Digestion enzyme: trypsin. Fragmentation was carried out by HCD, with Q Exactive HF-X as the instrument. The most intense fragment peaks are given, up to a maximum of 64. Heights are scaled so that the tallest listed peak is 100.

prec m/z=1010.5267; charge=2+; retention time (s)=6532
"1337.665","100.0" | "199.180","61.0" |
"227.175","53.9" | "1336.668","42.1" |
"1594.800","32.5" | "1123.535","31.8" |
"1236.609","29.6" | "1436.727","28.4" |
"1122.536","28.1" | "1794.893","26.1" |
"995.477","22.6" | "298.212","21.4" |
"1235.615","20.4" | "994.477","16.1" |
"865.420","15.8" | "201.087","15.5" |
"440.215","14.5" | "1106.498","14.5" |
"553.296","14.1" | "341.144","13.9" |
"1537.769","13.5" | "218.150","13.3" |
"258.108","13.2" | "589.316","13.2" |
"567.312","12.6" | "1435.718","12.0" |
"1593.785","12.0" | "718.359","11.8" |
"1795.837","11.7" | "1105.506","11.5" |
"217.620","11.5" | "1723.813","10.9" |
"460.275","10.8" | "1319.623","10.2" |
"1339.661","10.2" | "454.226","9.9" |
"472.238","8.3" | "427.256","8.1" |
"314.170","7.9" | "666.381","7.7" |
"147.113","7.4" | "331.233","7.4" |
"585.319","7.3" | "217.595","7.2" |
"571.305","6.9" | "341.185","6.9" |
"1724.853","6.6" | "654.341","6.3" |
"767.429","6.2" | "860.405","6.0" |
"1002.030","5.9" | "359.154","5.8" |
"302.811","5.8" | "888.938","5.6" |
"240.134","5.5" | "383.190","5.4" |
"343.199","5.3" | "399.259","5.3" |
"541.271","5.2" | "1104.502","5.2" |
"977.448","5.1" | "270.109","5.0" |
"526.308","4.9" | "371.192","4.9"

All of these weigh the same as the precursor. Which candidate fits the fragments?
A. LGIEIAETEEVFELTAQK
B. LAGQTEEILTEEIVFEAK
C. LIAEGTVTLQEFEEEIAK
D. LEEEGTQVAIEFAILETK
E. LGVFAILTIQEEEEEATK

LIAEGTVTLQEFEEEIAK, labeled C. Series b and y, matched ions: 1 for A, 2 for B, 17 for C, 1 for D and 1 for E.

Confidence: 99%
Identified fragments: 147.113 y1, 218.150 y2, 331.233 y3, 460.275 y4, 589.316 y5, 718.359 y6, 865.420 y7, 994.477 y8, 1122.536 y9, 1235.615 y10, 1336.668 y11, 1435.718 y12, 1593.785 y14, 227.175 b2, 298.212 b3, 427.256 b4, 585.319 b6, 571.305 y5-H2O, 977.448 y8-NH3, 1104.502 y9-H2O, 1105.506 y9-NH3, 1319.623 y11-NH3, 888.938 y16-NH3 2+, 567.312 b6-H2O, 666.381 b7-H2O, 767.429 b8-H2O, 199.180 a2, 399.259 a4, 1002.030 precursor-NH3 2+, 201.087 AE internal, 258.108 QE internal, 314.170 IAE internal, 343.199 TLQ internal, 359.154 AEGT internal, 371.192 LQE internal, 472.238 TLQE internal, 1123.535 y9 M+1, 1236.609 y10 M+1